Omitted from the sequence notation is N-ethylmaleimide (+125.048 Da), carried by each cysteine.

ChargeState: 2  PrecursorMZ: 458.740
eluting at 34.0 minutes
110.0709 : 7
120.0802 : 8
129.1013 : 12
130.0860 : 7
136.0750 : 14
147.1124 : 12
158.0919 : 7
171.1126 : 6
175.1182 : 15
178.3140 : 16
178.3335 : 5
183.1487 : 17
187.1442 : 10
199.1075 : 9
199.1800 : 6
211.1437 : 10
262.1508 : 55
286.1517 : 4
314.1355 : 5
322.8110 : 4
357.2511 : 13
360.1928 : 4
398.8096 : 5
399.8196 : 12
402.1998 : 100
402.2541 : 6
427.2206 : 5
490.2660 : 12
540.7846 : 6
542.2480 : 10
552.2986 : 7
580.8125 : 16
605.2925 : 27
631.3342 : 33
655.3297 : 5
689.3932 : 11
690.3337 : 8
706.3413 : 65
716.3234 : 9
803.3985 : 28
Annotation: 158.0919 [y1-NH3]; 171.1126 [int PT-CO]; 175.1182 [y1]; 183.1487 [a2]; 199.1075 [int PT]; 211.1437 [b2]; 262.1508 [y2]; 314.1355 [int PTD]; 402.1998 [y7^2]; 427.2206 [b4]; 490.2660 [y4]; 542.2480 [int PTDLD]; 605.2925 [y5]; 655.3297 [b6]; 706.3413 [y6]; 803.3985 [y7]
Candidate: LPTDLDSR (99%)
PTMs: none | Chemical formula: C38H65N11O15 | Monoisotopic mass: 915.4662 Da | Explained intensity: 61% | Bonds covered: 6 of 7 | Source protein: Sorting nexin MVP1 (FGENESH: predicted gene_18.5, A0A0K3CR68) | Protein positions: 229-236 | Protein's organism: Rhodotorula toruloides | Observed mass: 915.465 Da | Order taken from the database: L5-D6

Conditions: The study's record names Yarrowia lipolytica and Rhodotorula toruloides. Proteins were subjected to digestion with trypsin. Frag. method: HCD.